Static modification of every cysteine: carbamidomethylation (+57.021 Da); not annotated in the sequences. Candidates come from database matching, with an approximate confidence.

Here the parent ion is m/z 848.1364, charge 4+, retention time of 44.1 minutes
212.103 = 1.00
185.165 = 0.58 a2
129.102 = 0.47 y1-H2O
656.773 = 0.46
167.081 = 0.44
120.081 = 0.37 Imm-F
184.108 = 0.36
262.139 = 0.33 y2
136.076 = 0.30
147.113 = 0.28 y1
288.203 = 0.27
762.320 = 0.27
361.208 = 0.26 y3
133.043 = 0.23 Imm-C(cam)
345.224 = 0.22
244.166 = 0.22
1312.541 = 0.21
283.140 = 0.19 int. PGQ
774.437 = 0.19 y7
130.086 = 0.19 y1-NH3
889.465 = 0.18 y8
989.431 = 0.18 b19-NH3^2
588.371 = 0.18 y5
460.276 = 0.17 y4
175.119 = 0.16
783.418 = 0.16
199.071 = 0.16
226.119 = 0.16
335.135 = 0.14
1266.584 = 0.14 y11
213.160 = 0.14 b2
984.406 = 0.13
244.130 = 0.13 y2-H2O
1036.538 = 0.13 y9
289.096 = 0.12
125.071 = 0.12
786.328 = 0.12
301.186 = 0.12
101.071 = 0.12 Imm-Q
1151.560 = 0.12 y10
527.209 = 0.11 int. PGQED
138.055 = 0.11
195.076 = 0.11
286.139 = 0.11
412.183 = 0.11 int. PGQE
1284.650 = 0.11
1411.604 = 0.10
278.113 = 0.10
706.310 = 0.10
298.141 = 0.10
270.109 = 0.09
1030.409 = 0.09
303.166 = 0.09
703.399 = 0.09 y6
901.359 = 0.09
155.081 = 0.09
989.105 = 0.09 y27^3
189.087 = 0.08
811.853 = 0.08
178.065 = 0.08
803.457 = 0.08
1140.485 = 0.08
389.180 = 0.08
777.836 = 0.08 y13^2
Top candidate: LVPNPGQEDADRDGVGDVCQDDFDADKVVDK isolated at M+1
Posterior probability: 0.90
Calculated monoisotopic mass: 3387.5161 Da | Bonds covered: 14 of 30 | Source protein: Cartilage oligomeric matrix protein (COMP, P49747) | Location: 486-516 | Precursor neutral mass: 3388.516 Da (M+1 peak) | Residues whose order the peaks leave open: L1-V2, P3-N4, P5-V18, C19-Q20

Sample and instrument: The sample originates from Homo sapiens. Sample conditions: strain: normal human dermal fibroblasts (primary); material: cell culture supernatant (secreted proteins); treatment: untreated control; method: label-free DDA, Q Exactive. Protease for the digest: trypsin. The data were collected using HCD fragmentation.